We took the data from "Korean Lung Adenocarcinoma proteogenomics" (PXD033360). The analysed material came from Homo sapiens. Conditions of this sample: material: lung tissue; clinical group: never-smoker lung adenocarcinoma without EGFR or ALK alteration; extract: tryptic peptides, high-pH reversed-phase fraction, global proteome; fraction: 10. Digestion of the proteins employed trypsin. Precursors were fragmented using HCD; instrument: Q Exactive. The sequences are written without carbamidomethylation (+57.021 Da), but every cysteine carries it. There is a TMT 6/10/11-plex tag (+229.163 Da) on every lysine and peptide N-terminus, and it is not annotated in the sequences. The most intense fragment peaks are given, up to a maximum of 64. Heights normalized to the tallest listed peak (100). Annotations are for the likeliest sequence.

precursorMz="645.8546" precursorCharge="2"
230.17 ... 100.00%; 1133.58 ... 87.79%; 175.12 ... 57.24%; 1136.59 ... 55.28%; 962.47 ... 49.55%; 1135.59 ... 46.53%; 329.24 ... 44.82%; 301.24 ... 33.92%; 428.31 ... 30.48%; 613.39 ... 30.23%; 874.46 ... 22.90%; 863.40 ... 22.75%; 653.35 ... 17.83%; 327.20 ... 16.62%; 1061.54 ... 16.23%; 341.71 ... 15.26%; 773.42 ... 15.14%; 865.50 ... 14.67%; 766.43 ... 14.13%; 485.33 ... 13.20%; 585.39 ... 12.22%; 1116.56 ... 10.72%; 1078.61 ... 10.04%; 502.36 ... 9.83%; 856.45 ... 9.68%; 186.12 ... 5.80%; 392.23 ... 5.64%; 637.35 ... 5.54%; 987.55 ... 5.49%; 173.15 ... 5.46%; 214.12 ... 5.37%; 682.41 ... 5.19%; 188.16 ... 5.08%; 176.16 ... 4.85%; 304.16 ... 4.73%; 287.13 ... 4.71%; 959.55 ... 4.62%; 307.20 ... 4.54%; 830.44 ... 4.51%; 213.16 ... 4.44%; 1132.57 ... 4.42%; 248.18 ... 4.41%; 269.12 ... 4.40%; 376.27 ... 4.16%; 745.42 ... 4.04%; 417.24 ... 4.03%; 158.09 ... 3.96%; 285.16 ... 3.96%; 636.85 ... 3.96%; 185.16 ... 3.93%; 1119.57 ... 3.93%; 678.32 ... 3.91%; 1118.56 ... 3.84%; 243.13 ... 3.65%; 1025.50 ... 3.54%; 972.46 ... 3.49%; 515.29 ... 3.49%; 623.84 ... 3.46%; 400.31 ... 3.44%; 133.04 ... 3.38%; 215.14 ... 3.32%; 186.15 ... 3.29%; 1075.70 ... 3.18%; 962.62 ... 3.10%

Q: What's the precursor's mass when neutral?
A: The value is 1289.695 Da, the product of (m/z − 1.00728) and 2.

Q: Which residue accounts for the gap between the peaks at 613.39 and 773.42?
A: The gap is 160.03, which matches cysteine (C) with carbamidomethylation, residue mass 160.03.

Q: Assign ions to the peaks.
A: 230.17 tag ion | 175.12 y1 | 962.47 y8 | 329.24 b1 | 301.24 a1 | 428.31 b2 | 613.39 b4 | 874.46 b6 | 863.40 y7 | 773.42 b5 | 485.33 b3 | 585.39 a4 | 856.45 b6-H2O | 637.35 prec-NH3++ | 987.55 b7 | 304.16 y2 | 287.13 y2-NH3 | 959.55 a7 | 745.42 a5 | 417.24 y3 | 158.09 y1-NH3 | 285.16 VGQ internal | 636.85 prec-H2O++ | 678.32 y5 | 243.13 IE internal | 400.31 a2 | 133.04 immonium C(cam) | 215.14 TI internal

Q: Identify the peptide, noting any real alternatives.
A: VVGQCTIER
How sure: near certain, 99%

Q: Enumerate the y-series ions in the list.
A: y1, y2, y3, y5, y7 and y8.

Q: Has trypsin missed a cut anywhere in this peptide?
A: There are none.

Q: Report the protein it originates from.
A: Myoferlin (MYOF, Q9NZM1), residues 1388 to 1396.